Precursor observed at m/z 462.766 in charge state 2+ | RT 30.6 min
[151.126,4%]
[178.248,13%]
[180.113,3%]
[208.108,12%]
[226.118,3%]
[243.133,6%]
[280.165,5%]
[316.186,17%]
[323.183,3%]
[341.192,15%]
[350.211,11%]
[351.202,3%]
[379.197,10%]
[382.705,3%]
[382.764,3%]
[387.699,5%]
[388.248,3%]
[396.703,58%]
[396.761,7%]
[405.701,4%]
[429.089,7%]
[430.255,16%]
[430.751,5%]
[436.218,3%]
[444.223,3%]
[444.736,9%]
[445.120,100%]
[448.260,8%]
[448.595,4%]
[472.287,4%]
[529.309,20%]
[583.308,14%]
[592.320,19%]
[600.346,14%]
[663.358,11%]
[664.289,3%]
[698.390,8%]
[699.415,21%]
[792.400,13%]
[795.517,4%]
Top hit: QPVAGRPSL 99%
Modified residues: none
Chemical formula: C40H69N13O12
Bonds covered: 5 of 8
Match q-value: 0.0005
Protein's organism: Homo sapiens
Observed mass: 923.517 Da
Order taken from the database: Q1-P2, P7-L9
Peak assignments:
| m/z | ion |
|---|---|
| 699.415 | y7 |
| 529.309 | y5 |
| 592.320 | b6-NH3 |
| 316.186 | y3 |
| 341.192 | int(RPS) |
| 600.346 | y6 |
| 208.108 | b2-H2O |
| 350.211 | y7++ |
| 379.197 | b4-NH3 |
| 472.287 | y4 |
| 436.218 | b5-NH3 |
| 323.183 | int(RPS-H2O) |
| 226.118 | b2 |

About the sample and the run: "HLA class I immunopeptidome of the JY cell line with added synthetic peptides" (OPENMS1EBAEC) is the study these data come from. Sample species: Homo sapiens. Sample details: strain: JY cell line. The peptides were not produced by a protease digestion step. The fragmentation method was CID.